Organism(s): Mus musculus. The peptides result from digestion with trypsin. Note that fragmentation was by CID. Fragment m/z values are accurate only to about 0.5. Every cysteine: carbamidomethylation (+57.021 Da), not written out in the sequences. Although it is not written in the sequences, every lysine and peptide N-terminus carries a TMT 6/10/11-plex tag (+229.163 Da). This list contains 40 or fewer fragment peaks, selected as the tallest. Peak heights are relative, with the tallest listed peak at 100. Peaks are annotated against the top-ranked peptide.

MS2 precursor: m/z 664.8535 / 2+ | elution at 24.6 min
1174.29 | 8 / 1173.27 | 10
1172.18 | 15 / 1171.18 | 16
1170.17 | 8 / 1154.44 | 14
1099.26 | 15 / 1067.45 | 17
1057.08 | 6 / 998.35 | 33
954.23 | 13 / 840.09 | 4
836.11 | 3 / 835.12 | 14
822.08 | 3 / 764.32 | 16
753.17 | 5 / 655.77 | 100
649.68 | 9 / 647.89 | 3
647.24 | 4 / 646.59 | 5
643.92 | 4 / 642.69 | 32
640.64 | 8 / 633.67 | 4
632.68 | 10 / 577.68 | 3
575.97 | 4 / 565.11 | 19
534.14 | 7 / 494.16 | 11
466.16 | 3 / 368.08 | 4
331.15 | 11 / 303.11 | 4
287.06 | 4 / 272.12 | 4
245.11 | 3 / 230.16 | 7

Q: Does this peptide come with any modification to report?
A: Nope.

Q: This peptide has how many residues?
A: It contains 10 residues.

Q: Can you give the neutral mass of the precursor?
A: Taking the proton mass 1.00728 off the m/z and then multiplying by 2 gives 1327.692 Da.

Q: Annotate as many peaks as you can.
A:
764.32: y7+
835.12: y8+
998.35: y9+
331.15: b1+
494.16: b2+
565.11: b3+
753.17: b5+
954.23: b7+
1067.45: b8+
1154.44: b9+
245.11: y2-NH3+
303.11: a1+
466.16: a2+
655.77: precursor-H2O++
836.11: y8+ isotope

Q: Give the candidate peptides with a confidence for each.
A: TYATSSNLSR, 0.99